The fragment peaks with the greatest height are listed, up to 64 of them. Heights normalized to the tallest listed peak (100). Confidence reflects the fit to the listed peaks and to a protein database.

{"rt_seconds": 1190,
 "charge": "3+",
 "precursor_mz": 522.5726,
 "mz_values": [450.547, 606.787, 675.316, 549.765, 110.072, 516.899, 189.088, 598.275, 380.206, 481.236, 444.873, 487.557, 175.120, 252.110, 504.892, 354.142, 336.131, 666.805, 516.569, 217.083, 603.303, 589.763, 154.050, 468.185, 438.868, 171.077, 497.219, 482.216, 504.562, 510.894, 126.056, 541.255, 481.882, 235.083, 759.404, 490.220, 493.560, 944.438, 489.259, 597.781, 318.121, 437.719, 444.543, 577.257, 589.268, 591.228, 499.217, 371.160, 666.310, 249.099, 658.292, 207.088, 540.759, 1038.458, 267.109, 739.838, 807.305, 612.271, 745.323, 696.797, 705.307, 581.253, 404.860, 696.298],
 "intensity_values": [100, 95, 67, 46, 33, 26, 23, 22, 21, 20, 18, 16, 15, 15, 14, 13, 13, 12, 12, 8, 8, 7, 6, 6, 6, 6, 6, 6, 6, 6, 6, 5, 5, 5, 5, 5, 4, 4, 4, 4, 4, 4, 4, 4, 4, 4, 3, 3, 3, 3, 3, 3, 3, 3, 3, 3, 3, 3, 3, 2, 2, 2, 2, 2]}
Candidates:
1) SEHNHSDRNWQR, 0.99
Elemental formula: C63H92N26O22 | Calculated mass: 1564.6879 Da | Mass error: +5.1 ppm | Explained intensity: 79% | Backbone bonds with an ion: 10 of 11 | From protein: Voltage-dependent L-type calcium channel subunit beta-3 (CACNB3, P54284) | Species: Homo sapiens | Observed mass: 1564.696 Da
Interpreted peaks: imm(H) 110.07 | y1 175.12 | a2 189.09 | b2 217.08 | EH-H2O internal 249.10 | HN internal 252.11 | EH internal 267.11 | b3-H2O 336.13 | b3 354.14 | y5++ 380.21 | y9+++ 404.86 | y6++ 437.72 | y10+++ 450.55 | b4 468.19 | y7++ 481.24 | y3 489.26 | y11+++ 493.56 | parent-H2O+++ 516.57 | parent-NH3+++ 516.90 | y8-H2O++ 540.76 | y8-NH3++ 541.26 | y8++ 549.77 | y9-H2O++ 597.78 | y9-NH3++ 598.28 | y4 603.30 | y9++ 606.79 | y10-H2O++ 666.31 | y10-NH3++ 666.81 | y10++ 675.32 | b11++ 696.30 | b11++ 13C 696.80 | y11++ 739.84 | y5 759.40 | b7 807.31 | y7-NH3 944.44

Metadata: In terms of species, the sample is from Homo sapiens. Acquired with HCD fragmentation.